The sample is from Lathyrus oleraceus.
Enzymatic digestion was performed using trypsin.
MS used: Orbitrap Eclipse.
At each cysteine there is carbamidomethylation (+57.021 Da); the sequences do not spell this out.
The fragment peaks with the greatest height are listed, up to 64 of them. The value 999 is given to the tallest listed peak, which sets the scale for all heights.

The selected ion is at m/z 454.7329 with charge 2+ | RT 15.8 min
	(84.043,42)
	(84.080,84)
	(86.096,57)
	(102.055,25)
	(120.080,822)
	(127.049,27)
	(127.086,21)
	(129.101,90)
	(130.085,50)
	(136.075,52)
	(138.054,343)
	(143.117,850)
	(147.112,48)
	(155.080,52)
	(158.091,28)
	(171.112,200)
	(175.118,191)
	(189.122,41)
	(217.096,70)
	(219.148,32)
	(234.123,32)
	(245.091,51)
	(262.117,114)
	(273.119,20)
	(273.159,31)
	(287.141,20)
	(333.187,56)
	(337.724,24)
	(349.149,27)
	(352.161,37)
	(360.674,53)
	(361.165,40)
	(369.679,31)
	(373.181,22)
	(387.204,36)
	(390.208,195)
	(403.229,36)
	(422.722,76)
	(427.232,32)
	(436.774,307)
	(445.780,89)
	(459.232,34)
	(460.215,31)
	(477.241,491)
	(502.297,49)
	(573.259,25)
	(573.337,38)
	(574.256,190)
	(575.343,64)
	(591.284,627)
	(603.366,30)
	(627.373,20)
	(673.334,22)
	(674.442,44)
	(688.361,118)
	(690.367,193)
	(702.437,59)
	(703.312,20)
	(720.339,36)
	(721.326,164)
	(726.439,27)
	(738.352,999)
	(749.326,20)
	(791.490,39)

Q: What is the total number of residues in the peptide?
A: 9 amino acid residues.

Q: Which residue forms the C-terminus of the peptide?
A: Arginine, written R.

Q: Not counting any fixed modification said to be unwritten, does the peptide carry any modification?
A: Modifications to report: none.

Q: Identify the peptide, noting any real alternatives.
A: AVFNSGSAR
Confidence in the match: secure, 99%
Close rivals: n/a

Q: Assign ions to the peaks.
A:
120.08 imm F
143.12 a2
158.09 y1-17
171.11 b2
175.12 y1
234.12 internal FN-28
262.12 internal FN
287.14 y6-18^2+
333.19 y3
349.15 internal FNS
360.67 y7-18^2+
361.17 y7-17^2+
369.68 y7^2+
373.18 y4-17
390.21 y4
459.23 y5-18
460.22 y5-17
477.24 y5
574.26 y6-17
591.28 y6
720.34 y7-18
721.33 y7-17
738.35 y7

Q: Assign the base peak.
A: The ion observed at m/z 738.352 is y7. It represents the last 7 residues (FNSGSAR), charge 1+.

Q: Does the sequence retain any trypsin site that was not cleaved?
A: The peptide contains none.